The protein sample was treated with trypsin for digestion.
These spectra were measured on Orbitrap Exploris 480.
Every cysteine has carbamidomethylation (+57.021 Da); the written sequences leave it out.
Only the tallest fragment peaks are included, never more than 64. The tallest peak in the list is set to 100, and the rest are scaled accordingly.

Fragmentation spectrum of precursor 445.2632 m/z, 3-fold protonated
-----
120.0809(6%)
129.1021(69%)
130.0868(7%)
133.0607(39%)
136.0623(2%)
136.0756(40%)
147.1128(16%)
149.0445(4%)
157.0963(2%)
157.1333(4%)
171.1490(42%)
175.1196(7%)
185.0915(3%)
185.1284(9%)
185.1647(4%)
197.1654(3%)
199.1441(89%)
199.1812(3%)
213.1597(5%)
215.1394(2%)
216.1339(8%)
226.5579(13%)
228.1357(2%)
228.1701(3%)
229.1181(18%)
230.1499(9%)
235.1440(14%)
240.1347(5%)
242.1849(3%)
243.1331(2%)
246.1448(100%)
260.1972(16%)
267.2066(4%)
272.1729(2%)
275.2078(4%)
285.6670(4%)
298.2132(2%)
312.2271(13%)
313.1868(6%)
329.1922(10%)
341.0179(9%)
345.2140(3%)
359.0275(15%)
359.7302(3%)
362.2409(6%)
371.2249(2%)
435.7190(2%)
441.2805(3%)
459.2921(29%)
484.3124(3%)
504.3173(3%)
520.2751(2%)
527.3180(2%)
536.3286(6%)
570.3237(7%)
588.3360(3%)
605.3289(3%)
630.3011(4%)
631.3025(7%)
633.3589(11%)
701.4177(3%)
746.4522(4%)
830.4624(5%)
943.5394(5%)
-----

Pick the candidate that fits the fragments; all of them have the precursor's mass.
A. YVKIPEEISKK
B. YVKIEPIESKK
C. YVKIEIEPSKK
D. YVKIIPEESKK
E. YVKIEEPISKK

C, namely YVKIEIEPSKK.

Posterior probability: 99%
Annotated peaks:
* 129.1021 = y1-H2O
* 130.0868 = y1-NH3
* 136.0756 = Imm-Y
* 147.1128 = y1
* 230.1499 = y4^2
* 235.1440 = a2
* 275.2078 = y2
* 285.6670 = y5-H2O^2
* 313.1868 = PSK internal
* 345.2140 = y3-NH3
* 362.2409 = y3
* 441.2805 = y4-H2O
* 459.2921 = y4
* 484.3124 = KIEI internal
* 504.3173 = b4
* 527.3180 = y9-H2O^2
* 536.3286 = y9^2
* 570.3237 = y5-H2O
* 588.3360 = y5
* 633.3589 = b5
* 701.4177 = y6
* 746.4522 = b6
* 830.4624 = y7
* 943.5394 = y8